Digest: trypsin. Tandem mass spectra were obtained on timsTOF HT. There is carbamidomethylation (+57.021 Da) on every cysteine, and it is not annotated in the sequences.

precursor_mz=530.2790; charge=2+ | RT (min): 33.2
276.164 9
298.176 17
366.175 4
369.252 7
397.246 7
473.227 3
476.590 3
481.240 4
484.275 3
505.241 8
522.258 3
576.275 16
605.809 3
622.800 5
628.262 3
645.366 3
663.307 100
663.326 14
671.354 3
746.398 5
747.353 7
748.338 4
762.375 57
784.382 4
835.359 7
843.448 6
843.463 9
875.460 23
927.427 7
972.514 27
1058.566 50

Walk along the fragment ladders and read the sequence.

For precursor m/z 530.2790 and charge 2+: neutral mass 1058.543 Da.

y series, C-terminal residue first, counted from water plus a proton (19.018):
y2 276.164: +257.146 = perhaps E + K, or R + T (order unknown)
y4 505.241: +229.077 = perhaps D + N (order unknown)
y5 576.275: +71.034 = A
y6 663.307: +87.032 = S
y7 762.375: +99.068 = V
y8 875.460: +113.085 = L/I
y9 972.514: +97.054 = P
Interval from the last y ion to the full peptide (MH+): 87.04 = S

b series from the N-terminal end, starting value H+ (1.007):
b(n) 298.176: +297.169 = a gap that this step does not resolve
b(n) 397.246: +99.070 = V
b(n) 484.275: +87.029 = S
b(n) 784.382: +300.107 = perhaps H + Y, or N + W (order unknown)
Mass difference, last b ion to MH+ minus H2O: 257.16 = perhaps R + T (order unknown)

Result: SPLVSA[229.077][257.146], incomplete where a mass is shown. L = Leu or Ile.

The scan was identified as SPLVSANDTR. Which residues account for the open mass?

The gap of 229.077 is ND, calculated 229.070.
The gap of 257.146 is TR, calculated 257.149.
The whole peptide comes to 1058.536 Da, against 1058.543 measured.

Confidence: 0.99
Assignments:
ion	m/z
y6	663.307
y7	762.375
y9	972.514
y8	875.460
b3	298.176
y5	576.275
y2	276.164
y4	505.241
a4	369.252
b4	397.246
b8	784.382
b5	484.275